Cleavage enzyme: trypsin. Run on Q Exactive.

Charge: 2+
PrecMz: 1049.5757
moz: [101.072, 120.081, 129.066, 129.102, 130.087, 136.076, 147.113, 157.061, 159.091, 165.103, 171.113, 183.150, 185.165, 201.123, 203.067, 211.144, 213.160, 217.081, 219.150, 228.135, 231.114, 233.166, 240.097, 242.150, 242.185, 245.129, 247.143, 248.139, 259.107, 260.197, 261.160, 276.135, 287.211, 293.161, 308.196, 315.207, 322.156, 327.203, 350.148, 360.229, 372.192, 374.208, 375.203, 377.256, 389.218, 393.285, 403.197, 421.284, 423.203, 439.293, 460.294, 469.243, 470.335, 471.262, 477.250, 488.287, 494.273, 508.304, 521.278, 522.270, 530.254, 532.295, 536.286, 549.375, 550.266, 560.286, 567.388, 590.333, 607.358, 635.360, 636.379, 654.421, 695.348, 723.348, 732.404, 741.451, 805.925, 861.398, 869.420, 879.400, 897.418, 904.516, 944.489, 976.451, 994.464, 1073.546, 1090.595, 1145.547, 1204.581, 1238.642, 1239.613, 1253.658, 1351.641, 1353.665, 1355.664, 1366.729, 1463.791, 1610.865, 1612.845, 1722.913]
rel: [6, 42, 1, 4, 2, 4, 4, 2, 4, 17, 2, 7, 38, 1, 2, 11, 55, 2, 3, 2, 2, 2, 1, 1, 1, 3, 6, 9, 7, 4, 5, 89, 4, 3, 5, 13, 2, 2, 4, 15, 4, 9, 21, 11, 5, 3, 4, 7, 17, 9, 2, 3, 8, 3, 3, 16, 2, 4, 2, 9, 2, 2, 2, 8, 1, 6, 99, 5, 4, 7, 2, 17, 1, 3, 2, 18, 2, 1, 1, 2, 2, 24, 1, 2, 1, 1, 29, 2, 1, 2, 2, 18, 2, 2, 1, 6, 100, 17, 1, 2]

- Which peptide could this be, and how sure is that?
  1. IVFQFPLYWYSSPPLLK (99%)

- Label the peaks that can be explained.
  immonium Q at 101.072, immonium F at 120.081, y1-H2O at 129.102, y1-NH3 at 130.087, immonium Y at 136.076, y1 at 147.113, immonium W at 159.091, int(PL-CO) at 183.150, a2 at 185.165, int(PL) at 211.144, b2 at 213.160, int(VF-CO) at 219.150, y2-H2O at 242.185, int(FP) at 245.129, int(VF) at 247.143, int(FQ-CO) at 248.139, y2 at 260.197, int(FQ) at 276.135, int(PPL) at 308.196, int(YW-CO) at 322.156, int(YW) at 350.148, b3 at 360.229, int(PLY) at 374.208, int(VFQ) at 375.203, int(PPLL) at 421.284, int(FQF) at 423.203, a4 at 460.294, y4 at 470.335, b4-NH3 at 471.262, b4 at 488.287, int(FPLY) at 521.278, int(VFQF) at 522.270, int(PLYW) at 560.286, y5 at 567.388, a5 at 607.358, b5 at 635.360, y6 at 654.421, int(PLYWY) at 723.348, b6 at 732.404, y7 at 741.451, y8 at 904.516, y9 at 1090.595, y10 at 1253.658, y12 at 1463.791, y13 at 1610.865

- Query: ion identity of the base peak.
  Ion: y12. m/z: 1463.791. Corresponds to the last 12 residues (PLYWYSSPPLLK), charge 1+.

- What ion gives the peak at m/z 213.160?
  m/z 213.160, ion b2, the first 2 residues (IV), charge 1+.

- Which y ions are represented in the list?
  y1, y2, y4, y5, y6, y7, y8, y9, y10, y12 and y13.